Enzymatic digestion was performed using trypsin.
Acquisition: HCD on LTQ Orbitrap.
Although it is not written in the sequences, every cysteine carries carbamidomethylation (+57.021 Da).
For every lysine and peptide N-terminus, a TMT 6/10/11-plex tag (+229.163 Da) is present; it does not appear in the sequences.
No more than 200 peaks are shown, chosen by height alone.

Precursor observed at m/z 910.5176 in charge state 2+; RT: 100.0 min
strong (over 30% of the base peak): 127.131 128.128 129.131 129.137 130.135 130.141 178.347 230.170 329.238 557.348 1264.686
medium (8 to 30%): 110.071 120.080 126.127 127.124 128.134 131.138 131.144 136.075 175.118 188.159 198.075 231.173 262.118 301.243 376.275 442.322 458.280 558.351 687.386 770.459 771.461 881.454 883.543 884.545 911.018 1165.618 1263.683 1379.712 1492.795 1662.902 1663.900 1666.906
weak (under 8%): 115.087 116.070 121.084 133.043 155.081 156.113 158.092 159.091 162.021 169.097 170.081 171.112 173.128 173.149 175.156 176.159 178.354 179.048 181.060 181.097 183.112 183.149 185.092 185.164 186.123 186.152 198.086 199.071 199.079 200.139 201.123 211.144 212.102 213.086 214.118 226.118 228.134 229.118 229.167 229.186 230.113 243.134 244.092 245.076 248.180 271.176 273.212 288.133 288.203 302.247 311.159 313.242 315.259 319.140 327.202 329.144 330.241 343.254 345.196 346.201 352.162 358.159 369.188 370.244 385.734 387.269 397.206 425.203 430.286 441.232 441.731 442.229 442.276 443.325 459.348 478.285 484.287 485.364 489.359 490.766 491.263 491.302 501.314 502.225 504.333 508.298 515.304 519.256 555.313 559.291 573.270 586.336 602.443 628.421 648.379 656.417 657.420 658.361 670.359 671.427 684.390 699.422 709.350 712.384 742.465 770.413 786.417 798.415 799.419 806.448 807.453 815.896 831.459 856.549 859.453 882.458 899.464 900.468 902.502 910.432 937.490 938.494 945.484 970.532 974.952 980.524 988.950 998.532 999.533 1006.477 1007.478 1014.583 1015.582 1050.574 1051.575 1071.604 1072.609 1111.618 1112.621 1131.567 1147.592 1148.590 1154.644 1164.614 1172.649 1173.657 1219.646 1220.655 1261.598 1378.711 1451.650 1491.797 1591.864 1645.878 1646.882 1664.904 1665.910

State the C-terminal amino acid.
R (arginine).

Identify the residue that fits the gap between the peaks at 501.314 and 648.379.
Here the gap is 147.065, a match for phenylalanine (F) with its residue mass of 147.068.

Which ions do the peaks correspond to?
y1 (175.12); y2 (288.20); y3 (387.27); y4 (501.31); y5 (648.38); y7 (806.45); y8 (937.49); y9 (1050.57); y10 (1164.61); y11 (1263.68); y12 (1378.71); y13 (1491.80); b1 (329.24); b2 (442.32); b3 (557.35); b4 (656.42); b5 (770.46); b6 (883.54); b7 (1014.58); b8 (1071.60); b9 (1172.65); y1-17 (158.09); y2-17 (271.18); y3-17 (370.24); y4-17 (484.29); y10-17 (1147.59); b9-18 (1154.64); a1 (301.24); a4 (628.42); a5 (742.47); int VNL (327.20); int DVN (329.14); int LDVN (442.23); F immonium (120.08); cleaved tag (230.17); reporter ion (126.13); reporter ion (127.12); reporter ion (127.13); reporter ion (128.13); reporter ion (128.13); reporter ion (129.13); reporter ion (129.14); reporter ion (130.14); reporter ion (130.14); reporter ion (131.14); reporter ion (131.14); F immonium+i (121.08); cleaved tag+i (231.17); a1+i (302.25); b1+i (330.24); b2+i (443.33); b3+i (558.35); b4+i (657.42); b5+i (771.46); b8+i (1072.61); y10-17+i (1148.59); b9+i (1173.66)

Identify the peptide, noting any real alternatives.
1) VLDVNLMGTFNVIR [confident, 99%]